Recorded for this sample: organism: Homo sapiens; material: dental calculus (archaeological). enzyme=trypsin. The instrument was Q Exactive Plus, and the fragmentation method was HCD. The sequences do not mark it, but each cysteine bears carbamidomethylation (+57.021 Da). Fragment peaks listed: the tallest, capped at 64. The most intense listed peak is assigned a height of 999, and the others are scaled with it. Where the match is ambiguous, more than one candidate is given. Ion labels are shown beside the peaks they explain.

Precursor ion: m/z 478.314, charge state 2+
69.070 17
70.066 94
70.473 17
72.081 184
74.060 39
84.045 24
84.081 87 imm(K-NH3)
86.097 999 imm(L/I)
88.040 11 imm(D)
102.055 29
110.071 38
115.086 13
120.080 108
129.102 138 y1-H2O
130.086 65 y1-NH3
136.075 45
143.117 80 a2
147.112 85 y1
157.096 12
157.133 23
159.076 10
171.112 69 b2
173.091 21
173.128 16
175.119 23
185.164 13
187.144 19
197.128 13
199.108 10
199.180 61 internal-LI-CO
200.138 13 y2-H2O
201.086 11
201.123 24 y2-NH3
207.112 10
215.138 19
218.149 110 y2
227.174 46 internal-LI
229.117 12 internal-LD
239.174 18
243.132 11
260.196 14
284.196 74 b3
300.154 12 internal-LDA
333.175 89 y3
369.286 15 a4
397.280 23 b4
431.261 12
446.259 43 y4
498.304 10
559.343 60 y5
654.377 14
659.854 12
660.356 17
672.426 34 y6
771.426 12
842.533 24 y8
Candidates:
1) LGLILLDAK 99%
Monoisotopic mass: 954.6114 Da
Share of listed intensity explained: 70%
Cleavages seen: 8 of 8
Neutral mass: 954.613 Da